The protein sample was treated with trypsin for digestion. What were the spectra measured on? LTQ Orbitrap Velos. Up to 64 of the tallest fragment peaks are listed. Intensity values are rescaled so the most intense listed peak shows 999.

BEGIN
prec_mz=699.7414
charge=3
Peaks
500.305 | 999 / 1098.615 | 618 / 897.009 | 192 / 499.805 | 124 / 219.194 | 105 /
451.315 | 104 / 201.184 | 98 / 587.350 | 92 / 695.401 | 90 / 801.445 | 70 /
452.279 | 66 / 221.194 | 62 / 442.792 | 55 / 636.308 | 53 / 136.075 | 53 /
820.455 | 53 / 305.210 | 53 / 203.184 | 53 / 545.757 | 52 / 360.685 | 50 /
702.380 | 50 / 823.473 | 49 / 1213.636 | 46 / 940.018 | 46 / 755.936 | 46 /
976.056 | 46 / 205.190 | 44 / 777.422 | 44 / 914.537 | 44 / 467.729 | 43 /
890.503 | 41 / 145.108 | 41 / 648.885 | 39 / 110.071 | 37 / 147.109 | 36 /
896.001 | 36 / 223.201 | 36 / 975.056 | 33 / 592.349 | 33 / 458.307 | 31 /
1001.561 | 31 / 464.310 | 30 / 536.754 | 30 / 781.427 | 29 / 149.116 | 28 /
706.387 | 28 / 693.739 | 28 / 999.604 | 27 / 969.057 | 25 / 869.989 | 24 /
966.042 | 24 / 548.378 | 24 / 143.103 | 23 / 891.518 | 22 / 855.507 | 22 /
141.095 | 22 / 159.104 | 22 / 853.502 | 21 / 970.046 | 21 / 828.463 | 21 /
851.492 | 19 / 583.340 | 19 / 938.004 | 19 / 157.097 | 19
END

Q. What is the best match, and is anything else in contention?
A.
- (+304.21)-FK(+304.21)DPSIVDQ(+0.98)VLAR | 0.99

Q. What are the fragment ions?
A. 458.307: y4; 587.350: y5; 702.380: y6; 801.445: y7; 914.537: y8; 1001.561: y9; 1098.615: y10; 1213.636: y11; 823.473: y12++; 452.279: b1; 442.792: b2++; 999.604: b3; 500.305: b3++; 592.349: b5++; 648.885: b6++; 755.936: b8++; 820.455: b9++; 869.989: b10++; 583.340: b5-H2O++; 693.739: p-H2O+++; 305.210: cleaved tag

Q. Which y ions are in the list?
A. y4, y5, y6, y7, y8, y9, y10, y11 and y12.

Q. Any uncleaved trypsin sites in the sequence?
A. 1 in total, after K2.

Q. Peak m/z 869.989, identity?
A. The identity of the m/z 869.989 peak is b10++: the first 10 residues (FKDPSIVDQV), charge 2+.